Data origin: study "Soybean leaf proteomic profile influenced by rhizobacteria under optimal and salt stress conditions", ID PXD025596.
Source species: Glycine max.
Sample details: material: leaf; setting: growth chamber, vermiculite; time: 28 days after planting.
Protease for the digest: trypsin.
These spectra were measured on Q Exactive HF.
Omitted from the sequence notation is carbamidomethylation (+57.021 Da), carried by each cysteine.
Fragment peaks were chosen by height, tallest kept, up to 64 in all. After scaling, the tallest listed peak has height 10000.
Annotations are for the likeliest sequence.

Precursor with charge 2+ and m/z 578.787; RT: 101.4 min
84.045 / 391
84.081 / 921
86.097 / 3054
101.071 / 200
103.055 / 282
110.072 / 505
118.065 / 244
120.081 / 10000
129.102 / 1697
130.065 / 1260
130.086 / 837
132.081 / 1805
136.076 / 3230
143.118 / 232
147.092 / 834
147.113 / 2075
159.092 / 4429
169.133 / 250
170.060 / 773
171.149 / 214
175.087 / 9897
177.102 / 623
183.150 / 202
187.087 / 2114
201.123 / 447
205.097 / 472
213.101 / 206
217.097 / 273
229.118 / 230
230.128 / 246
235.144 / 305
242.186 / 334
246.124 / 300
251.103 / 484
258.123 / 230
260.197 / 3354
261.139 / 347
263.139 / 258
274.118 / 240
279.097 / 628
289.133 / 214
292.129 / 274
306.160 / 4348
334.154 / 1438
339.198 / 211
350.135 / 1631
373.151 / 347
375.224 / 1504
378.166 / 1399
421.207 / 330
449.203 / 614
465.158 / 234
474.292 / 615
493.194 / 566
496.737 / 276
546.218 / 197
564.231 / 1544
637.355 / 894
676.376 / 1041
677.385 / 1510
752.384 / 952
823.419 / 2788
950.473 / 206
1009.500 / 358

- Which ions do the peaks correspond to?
  147.113 (y1+ +K) | 260.197 (y2+ +I) | 375.224 (y3+ +D) | 474.292 (y4+ +V) | 637.355 (y5+ +Y) | 752.384 (y6+ +D) | 823.419 (y7+ +A) | 1009.500 (y8+ +W) | 334.154 (b2+ +FW) | 129.102 (y1-H2O+) | 130.086 (y1-NH3+) | 242.186 (y2-H2O+) | 496.737 (y8-NH3++) | 306.160 (a2+) | 201.123 (int. DI-CO) | 229.118 (int. DI) | 230.128 (int. WA-CO) | 235.144 (int. YV-CO) | 251.103 (int. DY-CO) | 258.123 (int. WA) | 263.139 (int. YV) | 279.097 (int. DY) | 350.135 (int. ADY) | 373.151 (int. WAD) | 378.166 (int. DYV) | 449.203 (int. ADYV) | 493.194 (int. DYVD) | 84.081 (imm K-NH3) | 86.097 (imm L/I) | 120.081 (imm F) | 136.076 (imm Y) | 159.092 (imm W)

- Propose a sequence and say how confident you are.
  {"FWADYVDIK": "almost certain"}